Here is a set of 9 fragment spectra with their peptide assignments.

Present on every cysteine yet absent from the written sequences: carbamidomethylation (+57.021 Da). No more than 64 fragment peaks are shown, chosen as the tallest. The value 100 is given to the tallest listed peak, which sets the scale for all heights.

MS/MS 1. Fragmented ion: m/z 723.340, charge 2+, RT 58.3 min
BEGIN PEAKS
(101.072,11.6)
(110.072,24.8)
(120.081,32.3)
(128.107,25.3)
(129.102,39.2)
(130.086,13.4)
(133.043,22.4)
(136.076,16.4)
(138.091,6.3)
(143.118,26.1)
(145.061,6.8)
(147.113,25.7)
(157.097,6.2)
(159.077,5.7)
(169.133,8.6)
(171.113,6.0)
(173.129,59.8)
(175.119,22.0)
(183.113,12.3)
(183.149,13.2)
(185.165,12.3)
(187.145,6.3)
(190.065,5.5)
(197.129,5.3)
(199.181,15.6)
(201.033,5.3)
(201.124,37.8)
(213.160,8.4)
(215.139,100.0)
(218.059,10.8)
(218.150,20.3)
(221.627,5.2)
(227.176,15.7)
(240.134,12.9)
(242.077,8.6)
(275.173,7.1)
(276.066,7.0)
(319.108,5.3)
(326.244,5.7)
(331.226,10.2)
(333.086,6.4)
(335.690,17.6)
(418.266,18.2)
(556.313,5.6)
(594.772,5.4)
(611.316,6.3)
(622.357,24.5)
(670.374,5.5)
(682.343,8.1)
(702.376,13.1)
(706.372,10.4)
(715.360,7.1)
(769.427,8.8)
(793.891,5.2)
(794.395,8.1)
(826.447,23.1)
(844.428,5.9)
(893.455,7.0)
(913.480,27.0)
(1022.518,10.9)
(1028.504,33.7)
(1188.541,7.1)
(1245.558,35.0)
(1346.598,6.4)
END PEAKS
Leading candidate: VTGCDSGFGFSLAK [firm]
Theoretical neutral mass: 1444.6657 Da | Explained intensity: 51% | Protein match: D-beta-hydroxybutyrate dehydrogenase, mitochondrial (BDH1, Q02338) | Residues: 60-73 | Order not shown by the fragments: G9-F10, S11-L12
Fragment annotation:
120.081 F immonium
129.102 y1-18
130.086 y1-17
133.043 C(cam) immonium
145.061 int(SG)
147.113 y1
159.077 int(TG)
173.129 a2
183.113 b2-18
190.065 int(GC-28)
201.124 b2
218.059 int(GC)
218.150 y2
240.134 b3-18
276.066 int(CD)
319.108 int(TGC)
333.086 int(GCD)
418.266 y4
594.772 y11^2+
622.357 y6
769.427 y7
826.447 y8
913.480 y9
1028.504 y10
1188.541 y11
1245.558 y12
1346.598 y13

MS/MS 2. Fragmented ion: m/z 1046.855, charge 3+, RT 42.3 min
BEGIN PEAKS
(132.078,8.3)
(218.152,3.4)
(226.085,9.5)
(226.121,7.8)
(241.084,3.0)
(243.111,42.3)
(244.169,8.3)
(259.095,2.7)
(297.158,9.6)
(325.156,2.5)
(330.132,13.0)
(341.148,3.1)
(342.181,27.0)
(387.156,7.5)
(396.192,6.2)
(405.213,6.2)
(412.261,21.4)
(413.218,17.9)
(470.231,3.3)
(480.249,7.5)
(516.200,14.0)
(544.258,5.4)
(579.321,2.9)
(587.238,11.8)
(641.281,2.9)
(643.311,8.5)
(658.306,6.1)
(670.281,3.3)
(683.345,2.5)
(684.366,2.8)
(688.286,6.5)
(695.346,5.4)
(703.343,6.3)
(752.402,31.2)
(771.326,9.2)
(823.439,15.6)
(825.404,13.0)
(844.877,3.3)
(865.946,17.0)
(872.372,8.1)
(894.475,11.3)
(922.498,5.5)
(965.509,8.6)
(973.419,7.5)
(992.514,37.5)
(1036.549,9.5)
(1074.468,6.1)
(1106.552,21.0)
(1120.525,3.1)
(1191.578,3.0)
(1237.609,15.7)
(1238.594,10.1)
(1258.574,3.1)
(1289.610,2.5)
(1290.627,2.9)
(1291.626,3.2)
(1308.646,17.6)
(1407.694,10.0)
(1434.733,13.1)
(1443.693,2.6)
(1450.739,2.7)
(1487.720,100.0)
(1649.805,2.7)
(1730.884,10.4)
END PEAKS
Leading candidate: AFTDTERLIGDAAKNQVAMNPTNTVFDAK [good]
Theoretical neutral mass: 3137.5452 Da | Explained intensity: 41% | Protein match: Heat shock cognate 71 kDa protein (HSPA8, P11142) | Residues: 43-71 | Order not shown by the fragments: A1-A12, A13-K14, N15-Q16, P21-T24, F26-D27, A28-K29
Fragment annotation:
218.152 y2
342.181 int(NQV)
413.218 int(NQVA)
480.249 y4
579.321 y5
695.346 y13-18^2+
825.404 y15^2+
992.514 y9
1106.552 y10
1237.609 y11
1290.627 b12
1291.626 y12-17
1308.646 y12
1407.694 y13
1487.720 b28-18^2+
1649.805 y15

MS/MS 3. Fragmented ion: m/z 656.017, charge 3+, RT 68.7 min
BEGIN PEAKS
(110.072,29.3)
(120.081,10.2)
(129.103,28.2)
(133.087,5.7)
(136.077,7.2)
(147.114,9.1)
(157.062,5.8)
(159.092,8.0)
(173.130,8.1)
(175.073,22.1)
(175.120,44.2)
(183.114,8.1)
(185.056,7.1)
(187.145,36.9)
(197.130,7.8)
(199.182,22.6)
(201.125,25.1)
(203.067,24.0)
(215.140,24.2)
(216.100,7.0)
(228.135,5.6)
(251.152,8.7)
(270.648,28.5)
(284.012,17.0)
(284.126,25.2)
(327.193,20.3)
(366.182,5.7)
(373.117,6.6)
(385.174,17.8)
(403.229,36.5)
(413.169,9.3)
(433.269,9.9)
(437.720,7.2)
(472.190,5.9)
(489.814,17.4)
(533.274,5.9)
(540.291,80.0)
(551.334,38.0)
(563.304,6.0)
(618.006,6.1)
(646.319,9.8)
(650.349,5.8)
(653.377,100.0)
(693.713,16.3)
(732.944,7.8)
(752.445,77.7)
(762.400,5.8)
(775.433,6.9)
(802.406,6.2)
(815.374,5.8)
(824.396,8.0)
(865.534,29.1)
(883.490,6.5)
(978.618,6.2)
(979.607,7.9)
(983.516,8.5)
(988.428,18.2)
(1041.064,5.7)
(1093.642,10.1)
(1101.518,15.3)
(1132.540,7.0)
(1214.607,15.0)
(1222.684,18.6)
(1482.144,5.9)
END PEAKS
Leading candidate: NSGEDKIEDILVLHLDR [firm]
Theoretical neutral mass: 1965.0167 Da | Explained intensity: 54% | Order not shown by the fragments: S2-I7, L15-D16
Fragment annotation:
110.072 H immonium
175.120 y1
185.056 b2-17
251.152 int(LH)
270.648 y4^2+
327.193 y5^2+
366.182 int(HLD)
403.229 y3
433.269 y7^2+
489.814 y8^2+
540.291 y4
618.006 y16^3+
650.349 prec-17^3+
653.377 y5
752.445 y6
865.534 y7
978.618 y8
983.516 prec^2+
988.428 b9
1093.642 y9
1101.518 b10
1214.607 b11
1222.684 y10

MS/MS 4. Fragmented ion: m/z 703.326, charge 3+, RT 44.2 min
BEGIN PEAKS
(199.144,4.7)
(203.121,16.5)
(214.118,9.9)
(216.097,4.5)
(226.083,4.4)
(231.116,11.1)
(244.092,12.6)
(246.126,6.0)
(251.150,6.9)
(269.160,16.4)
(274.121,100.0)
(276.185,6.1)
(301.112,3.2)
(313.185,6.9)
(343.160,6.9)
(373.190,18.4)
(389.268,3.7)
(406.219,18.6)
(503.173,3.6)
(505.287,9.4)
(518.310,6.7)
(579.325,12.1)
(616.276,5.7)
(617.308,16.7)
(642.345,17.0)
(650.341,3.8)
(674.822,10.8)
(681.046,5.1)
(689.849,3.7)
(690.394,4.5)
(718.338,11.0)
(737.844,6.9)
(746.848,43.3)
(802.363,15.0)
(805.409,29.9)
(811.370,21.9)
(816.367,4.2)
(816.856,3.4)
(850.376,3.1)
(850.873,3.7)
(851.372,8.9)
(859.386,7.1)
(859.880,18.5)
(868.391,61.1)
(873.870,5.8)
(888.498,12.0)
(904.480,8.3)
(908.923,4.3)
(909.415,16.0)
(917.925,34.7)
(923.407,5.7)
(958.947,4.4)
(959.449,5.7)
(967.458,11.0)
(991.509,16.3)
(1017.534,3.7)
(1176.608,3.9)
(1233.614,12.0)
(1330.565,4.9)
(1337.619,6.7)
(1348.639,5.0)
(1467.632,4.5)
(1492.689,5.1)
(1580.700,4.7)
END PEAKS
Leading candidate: (carb)-MVVNEGSDGGQSVYHVHLH [firm]
Theoretical neutral mass: 2106.9541 Da | Explained intensity: 80% | Protein match: Adenosine 5'-monophosphoramidase HINT1 (HINT1, P49773) | Residues: 96-114 | Order not shown by the fragments: G9-Q11, L18-H19
Fragment annotation:
199.144 int(VV)
214.118 int(VN)
216.097 int(QS)
226.083 int(NE-18)
244.092 int(NE)
246.126 a2
251.150 y2-18
269.160 y2
274.121 b2
301.112 int(NEG)
313.185 int(VVN)
343.160 int(VNE)
373.190 b3
406.219 y3
505.287 y4
616.276 b5
617.308 y11^2+
642.345 y5
674.822 y12^2+
718.338 y13^2+
737.844 y14-18^2+
746.848 y14^2+
802.363 y15-18^2+
805.409 y6
811.370 y15^2+
859.386 y16-18^2+
859.880 y16-17^2+
868.391 y16^2+
904.480 y7
908.923 y17-18^2+
909.415 y17-17^2+
917.925 y17^2+
958.947 y18-17^2+
959.449 y18-17^2+ isotope
967.458 y18^2+
991.509 y8
1233.614 y11
1348.639 y12
1492.689 y14

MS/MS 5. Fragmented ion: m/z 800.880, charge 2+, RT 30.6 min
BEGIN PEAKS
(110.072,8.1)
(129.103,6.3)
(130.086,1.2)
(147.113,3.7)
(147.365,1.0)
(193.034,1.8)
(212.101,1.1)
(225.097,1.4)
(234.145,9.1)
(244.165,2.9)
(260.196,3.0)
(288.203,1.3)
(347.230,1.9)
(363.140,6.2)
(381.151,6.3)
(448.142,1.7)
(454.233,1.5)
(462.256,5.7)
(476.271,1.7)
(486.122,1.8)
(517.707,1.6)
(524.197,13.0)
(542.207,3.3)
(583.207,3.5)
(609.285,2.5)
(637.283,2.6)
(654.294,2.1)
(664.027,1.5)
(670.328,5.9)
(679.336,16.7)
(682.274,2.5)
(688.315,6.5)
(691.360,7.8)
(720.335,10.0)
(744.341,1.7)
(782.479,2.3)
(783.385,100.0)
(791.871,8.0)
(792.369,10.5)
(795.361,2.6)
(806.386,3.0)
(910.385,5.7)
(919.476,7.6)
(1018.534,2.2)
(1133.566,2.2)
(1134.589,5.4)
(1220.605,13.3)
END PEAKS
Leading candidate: NEHSDVIDSQELSK [firm]
Theoretical neutral mass: 1599.7376 Da | Explained intensity: 44% | Protein match: Osteopontin (SPP1, P10451) | Residues: 255-268 | Order not shown by the fragments: N1-E2, S9-Q10
Fragment annotation:
110.072 H immonium
129.103 y1-18
130.086 y1-17
147.113 y1
225.097 int(HS)
234.145 y2
347.230 y3
363.140 b3-18
381.151 b3
476.271 y4
583.207 b5
670.328 y12-18^2+
679.336 y12^2+
682.274 b6
691.360 y6
791.871 prec-18^2+
792.369 prec-17^2+
795.361 b7
806.386 y7
910.385 b8
919.476 y8
1018.534 y9
1133.566 y10
1220.605 y11

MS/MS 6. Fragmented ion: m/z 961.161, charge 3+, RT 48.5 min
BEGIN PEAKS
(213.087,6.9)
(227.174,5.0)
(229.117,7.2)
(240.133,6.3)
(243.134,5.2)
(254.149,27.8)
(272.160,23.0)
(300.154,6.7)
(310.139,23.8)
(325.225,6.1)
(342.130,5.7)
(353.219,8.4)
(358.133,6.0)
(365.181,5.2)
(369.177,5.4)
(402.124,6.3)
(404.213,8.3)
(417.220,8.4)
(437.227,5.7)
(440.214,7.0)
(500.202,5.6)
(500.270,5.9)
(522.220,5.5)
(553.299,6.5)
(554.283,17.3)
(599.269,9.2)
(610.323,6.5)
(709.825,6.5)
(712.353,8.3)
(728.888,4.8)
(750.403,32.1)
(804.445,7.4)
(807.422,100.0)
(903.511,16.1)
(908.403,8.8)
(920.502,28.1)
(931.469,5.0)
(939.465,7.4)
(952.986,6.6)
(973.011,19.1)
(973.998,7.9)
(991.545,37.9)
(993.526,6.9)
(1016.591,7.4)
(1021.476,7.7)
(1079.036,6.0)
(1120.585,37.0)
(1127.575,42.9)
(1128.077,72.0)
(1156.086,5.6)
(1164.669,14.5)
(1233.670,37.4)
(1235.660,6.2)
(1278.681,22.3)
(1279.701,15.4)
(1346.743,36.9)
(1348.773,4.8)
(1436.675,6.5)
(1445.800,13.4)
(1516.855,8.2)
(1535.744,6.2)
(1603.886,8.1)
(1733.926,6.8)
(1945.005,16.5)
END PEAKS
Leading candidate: LGTVEAGPPDPDESAVLLEAIGPVHQNR [firm]
Theoretical neutral mass: 2880.4618 Da | Explained intensity: 75% | Protein match: Phostensin (PPP1R18, Q6NYC8) | Residues: 62-89 | Order not shown by the fragments: L1-T3, V4-E5, P9-D10, P11-E13, P23-V24, Q26-R28
Fragment annotation:
213.087 int(PD)
227.174 int(LL)
229.117 int(VE)
243.134 int(LE)
254.149 b3-18
272.160 b3
300.154 int(VEA)
310.139 int(PPD)
342.130 int(PDE)
353.219 b4-18
404.213 y7^2+
417.220 y3
500.202 int(PDESA)
500.270 b5
522.220 int(PPDPD)
553.299 b6-18
554.283 y4
599.269 int(PDESAV)
610.323 b7-18
750.403 y6
807.422 y7
920.502 y8
973.011 y18^2+
991.545 y9
1079.036 y20^2+
1120.585 y10
1127.575 y21^2+
1128.077 y21^2+ isotope
1156.086 y22^2+
1233.670 y11
1346.743 y12
1445.800 y13
1516.855 y14
1603.886 y15
1945.005 y18

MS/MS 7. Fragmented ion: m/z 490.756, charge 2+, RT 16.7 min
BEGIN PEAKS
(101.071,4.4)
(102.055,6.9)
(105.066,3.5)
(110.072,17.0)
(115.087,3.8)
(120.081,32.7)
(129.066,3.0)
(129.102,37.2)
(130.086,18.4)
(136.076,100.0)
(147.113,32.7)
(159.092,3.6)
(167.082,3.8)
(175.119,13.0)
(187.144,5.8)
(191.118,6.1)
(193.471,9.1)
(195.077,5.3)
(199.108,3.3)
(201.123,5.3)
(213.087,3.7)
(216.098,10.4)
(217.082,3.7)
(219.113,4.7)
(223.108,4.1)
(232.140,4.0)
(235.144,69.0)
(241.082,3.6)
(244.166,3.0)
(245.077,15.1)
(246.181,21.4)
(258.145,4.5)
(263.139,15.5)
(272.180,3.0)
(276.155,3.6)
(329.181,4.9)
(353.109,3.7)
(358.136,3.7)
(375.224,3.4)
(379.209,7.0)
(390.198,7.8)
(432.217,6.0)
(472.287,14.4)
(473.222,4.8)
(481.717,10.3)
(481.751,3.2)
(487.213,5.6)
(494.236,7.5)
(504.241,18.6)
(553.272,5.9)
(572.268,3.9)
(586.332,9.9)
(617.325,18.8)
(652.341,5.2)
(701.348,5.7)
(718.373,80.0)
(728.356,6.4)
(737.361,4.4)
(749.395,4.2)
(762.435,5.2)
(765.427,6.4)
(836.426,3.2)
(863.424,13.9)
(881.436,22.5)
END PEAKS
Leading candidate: VYTLNNEK [firm]
Theoretical neutral mass: 979.4975 Da | Explained intensity: 61% | Protein match: Haptoglobin (HP, P00738) | Residues: 124-131 | Order not shown by the fragments: none
Fragment annotation:
102.055 E immonium
129.102 y1-18
130.086 y1-17
136.076 Y immonium
147.113 y1
235.144 a2
258.145 y2-18
263.139 b2
276.155 y2
329.181 int(TLN)
358.136 int(NNE)
390.198 y3
432.217 y7-18^2+
481.751 prec-18^2+
487.213 y4-17
504.241 y4
617.325 y5
701.348 y6-17
718.373 y6
863.424 y7-18
881.436 y7

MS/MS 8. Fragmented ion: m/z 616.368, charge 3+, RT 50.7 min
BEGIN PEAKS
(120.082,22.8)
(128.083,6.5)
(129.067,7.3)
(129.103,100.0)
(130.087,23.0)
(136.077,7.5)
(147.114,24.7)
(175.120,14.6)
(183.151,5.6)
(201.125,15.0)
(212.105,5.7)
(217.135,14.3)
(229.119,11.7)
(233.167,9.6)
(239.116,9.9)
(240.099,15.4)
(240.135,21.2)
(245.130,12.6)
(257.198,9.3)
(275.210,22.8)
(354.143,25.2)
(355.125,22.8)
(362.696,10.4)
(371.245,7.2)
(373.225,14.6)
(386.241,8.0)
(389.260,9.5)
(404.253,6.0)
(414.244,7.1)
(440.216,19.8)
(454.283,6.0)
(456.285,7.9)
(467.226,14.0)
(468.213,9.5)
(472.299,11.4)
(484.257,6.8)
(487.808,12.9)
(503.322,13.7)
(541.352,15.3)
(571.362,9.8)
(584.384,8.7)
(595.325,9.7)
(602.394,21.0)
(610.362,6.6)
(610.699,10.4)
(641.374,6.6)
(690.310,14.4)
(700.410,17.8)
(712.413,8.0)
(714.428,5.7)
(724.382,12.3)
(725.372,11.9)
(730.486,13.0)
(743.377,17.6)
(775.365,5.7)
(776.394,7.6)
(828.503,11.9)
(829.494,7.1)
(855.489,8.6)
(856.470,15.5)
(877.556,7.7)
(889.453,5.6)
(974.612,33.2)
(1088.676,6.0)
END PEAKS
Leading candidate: QQDIKFLPFKVVEKK [firm]
Theoretical neutral mass: 1846.0717 Da | Explained intensity: 69% | Protein match: Endoplasmic reticulum chaperone BiP (HSPA5, P11021) | Residues: 109-123 | Order not shown by the fragments: Q1-L7
Fragment annotation:
120.082 F immonium
129.103 y1-18
130.087 y1-17
147.114 y1
201.125 int(DI-28)
217.135 int(PF-28)
229.119 int(DI)
239.116 b2-18
240.099 b2-17
245.130 int(PF)
257.198 y2-18
275.210 y2
354.143 b3-18
355.125 b3-17
373.225 int(PFK)
386.241 y3-18
389.260 int(IKF)
404.253 y3
456.285 int(KVVE)
467.226 b4-18
468.213 b4-17
487.808 y8^2+
503.322 y4
571.362 int(PFKVV)
584.384 y5-18
595.325 b5-18
602.394 y5
610.362 prec-18^3+
610.699 prec-17^3+
700.410 int(PFKVVE)
730.486 y6
743.377 b6-17
856.470 b7-17
877.556 y7
974.612 y8

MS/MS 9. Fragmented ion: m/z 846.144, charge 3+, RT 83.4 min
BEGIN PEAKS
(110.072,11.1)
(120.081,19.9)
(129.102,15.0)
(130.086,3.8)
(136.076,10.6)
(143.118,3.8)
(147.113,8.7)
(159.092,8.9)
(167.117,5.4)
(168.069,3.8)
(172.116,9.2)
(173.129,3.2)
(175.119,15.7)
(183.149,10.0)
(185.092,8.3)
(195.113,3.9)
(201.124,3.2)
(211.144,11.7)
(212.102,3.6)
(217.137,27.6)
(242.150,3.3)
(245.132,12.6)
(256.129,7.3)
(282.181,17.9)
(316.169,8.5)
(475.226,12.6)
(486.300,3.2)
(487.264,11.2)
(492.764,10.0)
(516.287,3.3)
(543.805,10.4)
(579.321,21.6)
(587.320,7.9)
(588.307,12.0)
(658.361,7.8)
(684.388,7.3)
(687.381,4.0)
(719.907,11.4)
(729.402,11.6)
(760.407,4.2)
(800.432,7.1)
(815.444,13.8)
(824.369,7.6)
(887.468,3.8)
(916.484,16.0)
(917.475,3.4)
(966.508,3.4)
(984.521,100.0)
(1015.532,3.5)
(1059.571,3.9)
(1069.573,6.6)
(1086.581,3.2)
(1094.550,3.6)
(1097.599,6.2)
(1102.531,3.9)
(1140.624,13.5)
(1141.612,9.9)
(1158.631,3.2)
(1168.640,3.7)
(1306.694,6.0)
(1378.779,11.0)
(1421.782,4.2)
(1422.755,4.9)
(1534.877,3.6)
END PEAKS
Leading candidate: (ac)-GLSVPNVHGALAPLAIPSAAAAAAAAGR [good]
Theoretical neutral mass: 2535.3922 Da | Explained intensity: 49% | Protein match: Polypyrimidine tract-binding protein 1 (PTBP1, P26599) | Residues: 324-351 | Order not shown by the fragments: G1-A12, P13-L14, A23-G27
Fragment annotation:
110.072 H immonium
173.129 int(LS-28)
175.119 y1
183.149 int(PL-28)
185.092 int(PS)
195.113 b2-18
201.124 int(LS)
211.144 int(PL)
212.102 int(PN)
242.150 int(GAL)
256.129 int(PSA)
282.181 int(LAP)
492.764 y12^2+
516.287 y6
587.320 y7
658.361 y8
729.402 y9
800.432 y10
887.468 y11
966.508 y12-18
984.521 y12
1069.573 b11-18
1097.599 y13
1140.624 b12-18
1158.631 b12
1168.640 y14
1378.779 y16
1421.782 b15-18
1534.877 b16-18

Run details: This sample is of Homo sapiens origin. How were the ions fragmented? By HCD.